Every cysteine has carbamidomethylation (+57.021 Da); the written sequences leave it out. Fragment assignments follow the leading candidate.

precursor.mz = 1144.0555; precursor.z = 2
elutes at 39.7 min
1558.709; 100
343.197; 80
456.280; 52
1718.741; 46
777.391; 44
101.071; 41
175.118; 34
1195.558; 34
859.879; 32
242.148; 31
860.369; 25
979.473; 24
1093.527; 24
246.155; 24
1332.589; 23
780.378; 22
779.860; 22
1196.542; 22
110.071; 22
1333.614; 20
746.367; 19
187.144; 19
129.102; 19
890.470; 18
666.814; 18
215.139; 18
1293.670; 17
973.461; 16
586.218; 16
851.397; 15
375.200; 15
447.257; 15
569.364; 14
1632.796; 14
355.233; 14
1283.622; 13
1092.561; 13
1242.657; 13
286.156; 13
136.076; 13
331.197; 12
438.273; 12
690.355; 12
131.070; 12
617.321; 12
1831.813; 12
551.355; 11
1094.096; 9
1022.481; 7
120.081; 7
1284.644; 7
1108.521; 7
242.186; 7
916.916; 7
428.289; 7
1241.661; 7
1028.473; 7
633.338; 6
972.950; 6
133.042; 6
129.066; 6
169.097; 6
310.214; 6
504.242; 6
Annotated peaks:
- imm. Q, 101.071
- imm. H, 110.071
- internal GA, 129.066
- imm. C(cam), 133.042
- imm. Y, 136.076
- y1, 175.118
- a2, 187.144
- b2, 215.139
- internal LQ, 242.148
- y2, 246.155
- b3, 343.197
- internal LQL, 355.233
- y3, 375.200
- a4, 428.289
- b4-H2O, 438.273
- b4, 456.280
- y4, 504.242
- b5-H2O, 551.355
- b5, 569.364
- y5, 617.321
- y12++, 666.814
- y14++, 779.860
- y6, 780.378
- y15++, 859.879
- y17++, 972.950
- y9, 979.473
- y18-NH3++, 1028.473
- b9, 1092.561
- y19++, 1093.527
- y10, 1108.521
- y11, 1195.558
- y14, 1558.709
- y15, 1718.741
- y16, 1831.813
Peptide call: TLQLLCPEHSEGAAYLEEAR
Posterior probability: 0.99
Modified residues: only the fixed ones
Formula: C98H155N27O34S
Mass error: +0.6 ppm

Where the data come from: The sample originates from Homo sapiens. Which fragmentation method? HCD.